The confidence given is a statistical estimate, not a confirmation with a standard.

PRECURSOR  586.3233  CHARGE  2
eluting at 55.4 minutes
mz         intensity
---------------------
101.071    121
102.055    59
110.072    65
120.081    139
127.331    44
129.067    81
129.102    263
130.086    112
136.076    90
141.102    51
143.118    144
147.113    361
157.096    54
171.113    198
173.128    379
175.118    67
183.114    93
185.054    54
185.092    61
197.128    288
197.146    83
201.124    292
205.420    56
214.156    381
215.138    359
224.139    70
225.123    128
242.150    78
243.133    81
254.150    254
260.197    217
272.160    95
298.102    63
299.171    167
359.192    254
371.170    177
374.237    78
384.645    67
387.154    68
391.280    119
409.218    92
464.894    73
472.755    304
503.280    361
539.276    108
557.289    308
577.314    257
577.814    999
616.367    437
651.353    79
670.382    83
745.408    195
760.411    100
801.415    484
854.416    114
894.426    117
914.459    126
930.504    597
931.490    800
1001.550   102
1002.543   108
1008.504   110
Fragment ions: y1 +K 147.11, y2 +L 260.20, y3 +N 374.24, y4 +E 503.28, y5 +I 616.37, y6 +E 745.41, b2 +QL 242.15, b3 +G 299.17, y1-H2O 129.10, y1-NH3 130.09, b2-H2O 224.14, b2-NH3 225.12, b4-H2O 409.22, b6-H2O 651.35, b8-H2O 894.43, b9-NH3 1008.50, a1 101.07, a2 214.16, parent-H2O++ 577.31, EI-CO internal 215.14, EI internal 243.13, Imm-E 102.06
Proposed sequence: QLGQEIENLK 0.90
Molecular formula: C50H86N14O18
Precursor mass error: +6.5 ppm
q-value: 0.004
Likely interfering peptide: VATVMLPTPDK/2 at m/z 586.32, with b2 171.11, b3 272.16, y3 359.19, y5 557.29, y7 801.42

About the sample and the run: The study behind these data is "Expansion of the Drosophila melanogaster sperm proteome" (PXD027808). Derived from Drosophila melanogaster. Recorded for this sample: strain: w1118; material: sperm from seminal vesicles; time: 7 days old; medium: cornmeal medium. The peptides result from digestion with trypsin. These spectra were measured on Q Exactive.